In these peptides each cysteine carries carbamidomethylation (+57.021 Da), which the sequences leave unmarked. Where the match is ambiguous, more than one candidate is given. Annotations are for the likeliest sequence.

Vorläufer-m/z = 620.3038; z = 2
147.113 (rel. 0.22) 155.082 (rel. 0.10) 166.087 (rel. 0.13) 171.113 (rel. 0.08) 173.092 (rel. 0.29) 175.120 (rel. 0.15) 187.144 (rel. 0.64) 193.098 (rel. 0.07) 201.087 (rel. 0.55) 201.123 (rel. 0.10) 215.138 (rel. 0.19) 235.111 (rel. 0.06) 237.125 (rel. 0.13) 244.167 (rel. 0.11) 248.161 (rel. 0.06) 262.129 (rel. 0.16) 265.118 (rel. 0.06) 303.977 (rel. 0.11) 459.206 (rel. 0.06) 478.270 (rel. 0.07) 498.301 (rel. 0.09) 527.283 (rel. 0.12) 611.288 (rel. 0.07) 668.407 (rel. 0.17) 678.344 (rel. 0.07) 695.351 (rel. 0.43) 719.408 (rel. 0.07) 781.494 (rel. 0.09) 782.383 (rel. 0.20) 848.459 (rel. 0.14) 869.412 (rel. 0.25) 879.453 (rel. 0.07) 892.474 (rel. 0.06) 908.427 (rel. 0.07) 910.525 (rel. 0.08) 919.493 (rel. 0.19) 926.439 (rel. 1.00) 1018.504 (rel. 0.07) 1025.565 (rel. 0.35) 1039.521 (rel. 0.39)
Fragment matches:
175.120 → y(1) +R
695.351 → y(5)
782.383 → y(6) +S
869.412 → y(7) +S
926.439 → y(8) +G
1039.521 → y(9) +I
201.087 → b(2) +AE
908.427 → y(8)-H2O
173.092 → a(2)
171.113 → IG internal
Putative peptide: AEIGSSPFFER
Certainty: 99%
Other contenders: none in contention
Modifications: none | Chemical formula: C56H82N14O18 | Theoretical neutral mass: 1238.5932 Da | Precursor error: -0.1 ppm | Backbone bonds with an ion: 6 of 10 | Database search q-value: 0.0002 | Source protein: Leupaxin (LPXN, A0A3Q1M750) | Protein positions: 233-243 | Taxon: Bos taurus | Precursor neutral mass: 1238.593 Da | Stretches of unproven order: A1-E2, P7-E10
Another precursor seems to contribute: ASYAEQLSMLK (2+, m/z 620.82): y(1) 147.113, y(4) 478.270, y(6) 719.408, y(7) 848.459, y(8) 919.493

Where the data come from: Species of origin: Bos taurus. Recorded for this sample: material: testes parenchyma. The proteins had been digested by trypsin. Spectra were acquired by HCD fragmentation; the instrument was Q Exactive.